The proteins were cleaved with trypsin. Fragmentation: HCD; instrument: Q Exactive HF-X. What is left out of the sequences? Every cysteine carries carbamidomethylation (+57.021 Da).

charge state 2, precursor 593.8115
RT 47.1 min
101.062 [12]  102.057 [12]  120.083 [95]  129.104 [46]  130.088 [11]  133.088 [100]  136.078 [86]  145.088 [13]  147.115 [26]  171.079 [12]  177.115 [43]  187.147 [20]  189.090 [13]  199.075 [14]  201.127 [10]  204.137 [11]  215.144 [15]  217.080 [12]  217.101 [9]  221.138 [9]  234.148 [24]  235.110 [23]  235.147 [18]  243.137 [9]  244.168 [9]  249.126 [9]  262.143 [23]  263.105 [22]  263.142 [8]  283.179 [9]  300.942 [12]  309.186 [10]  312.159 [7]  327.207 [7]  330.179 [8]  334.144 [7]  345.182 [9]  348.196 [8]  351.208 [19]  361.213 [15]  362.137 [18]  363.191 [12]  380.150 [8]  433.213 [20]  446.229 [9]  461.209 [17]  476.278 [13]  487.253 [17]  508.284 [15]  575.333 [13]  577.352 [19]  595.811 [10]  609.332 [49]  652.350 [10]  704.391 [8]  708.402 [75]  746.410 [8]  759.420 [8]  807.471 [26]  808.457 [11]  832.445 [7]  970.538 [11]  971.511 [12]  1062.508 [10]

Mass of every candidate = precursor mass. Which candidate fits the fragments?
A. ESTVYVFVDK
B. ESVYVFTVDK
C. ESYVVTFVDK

C

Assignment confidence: near certain, 99%
Fragment annotation: 120.083 immonium F | 136.078 immonium Y | 708.402 y6 | 609.332 y5 | 129.104 y1-18 | 147.115 y1 | 807.471 y7 | 262.143 y2 | 362.137 b3-18 | 235.147 internal YV-28 | 461.209 b4-18 | 508.284 y4 | 361.213 y3 | 199.075 b2-18 | 189.090 a2 | 102.057 a1 | 130.088 y1-17 | 970.538 y8 | 201.127 internal VT | 249.126 internal TF | 348.196 internal VTF | 380.150 b3 | 263.142 internal YV